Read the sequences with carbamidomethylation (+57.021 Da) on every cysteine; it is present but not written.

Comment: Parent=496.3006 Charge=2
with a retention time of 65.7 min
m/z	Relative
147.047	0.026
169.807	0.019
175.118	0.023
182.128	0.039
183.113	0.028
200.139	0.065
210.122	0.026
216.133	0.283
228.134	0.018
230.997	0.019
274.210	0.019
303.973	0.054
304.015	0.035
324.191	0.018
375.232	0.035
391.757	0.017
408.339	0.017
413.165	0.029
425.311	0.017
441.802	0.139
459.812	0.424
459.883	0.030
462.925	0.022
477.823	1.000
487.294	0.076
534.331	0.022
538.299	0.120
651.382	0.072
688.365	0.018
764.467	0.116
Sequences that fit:
  QVLLYSIR, probability 99%
Chemical formula: C46H78N12O12
Monoisotopic mass: 990.5862 Da
Error: +0.4 ppm
Matched intensity: 20%
Bond coverage: 5 of 7
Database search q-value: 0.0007
Protein match: Protein FAM91A1 (fam91a1, Q6TEP1)
Position in protein: 36-43
Precursor neutral mass: 990.587 Da
Annotated peaks:
m/z 175.118: y1
m/z 375.232: y3
m/z 538.299: y4
m/z 651.382: y5
m/z 764.467: y6
m/z 228.134: b2
m/z 210.122: b2-H2O
m/z 324.191: b3-NH3
m/z 200.139: a2
m/z 487.294: parent-H2O(2+)

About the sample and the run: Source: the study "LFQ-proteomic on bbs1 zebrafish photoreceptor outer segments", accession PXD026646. Sample origin: Danio rerio. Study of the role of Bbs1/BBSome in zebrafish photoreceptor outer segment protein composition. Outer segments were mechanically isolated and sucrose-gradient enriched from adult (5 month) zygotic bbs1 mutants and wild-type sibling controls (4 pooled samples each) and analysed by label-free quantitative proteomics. The digestion used trypsin. The mass spectrometer used was Q Exactive HF, with HCD as the fragmentation method.